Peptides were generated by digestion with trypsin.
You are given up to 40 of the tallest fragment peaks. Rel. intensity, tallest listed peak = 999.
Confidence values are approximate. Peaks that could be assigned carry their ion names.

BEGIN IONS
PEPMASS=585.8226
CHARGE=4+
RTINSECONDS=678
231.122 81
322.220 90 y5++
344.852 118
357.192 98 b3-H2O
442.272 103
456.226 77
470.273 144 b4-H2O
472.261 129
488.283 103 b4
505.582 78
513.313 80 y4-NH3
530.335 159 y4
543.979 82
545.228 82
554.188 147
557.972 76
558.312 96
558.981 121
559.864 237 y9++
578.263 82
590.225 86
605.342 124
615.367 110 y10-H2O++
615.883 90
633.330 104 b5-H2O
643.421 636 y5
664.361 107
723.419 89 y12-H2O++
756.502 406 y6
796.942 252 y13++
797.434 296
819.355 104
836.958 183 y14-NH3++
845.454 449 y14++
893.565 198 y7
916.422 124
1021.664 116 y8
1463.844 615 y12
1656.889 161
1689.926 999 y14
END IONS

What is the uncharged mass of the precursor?
The value is 2339.261 Da, the product of (m/z − 1.00728) and 4.

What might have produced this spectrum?
1. QVFLYPETDEPKHILNIKR (99%)

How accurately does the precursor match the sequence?
Referenced to the computed m/z of 585.8232, the error is -1.1 ppm.

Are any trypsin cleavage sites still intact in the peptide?
n = 2; after K12 and K18.

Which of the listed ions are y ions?
y4, y5, y6, y7, y8, y9, y12, y13 and y14.

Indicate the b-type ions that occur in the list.
b4.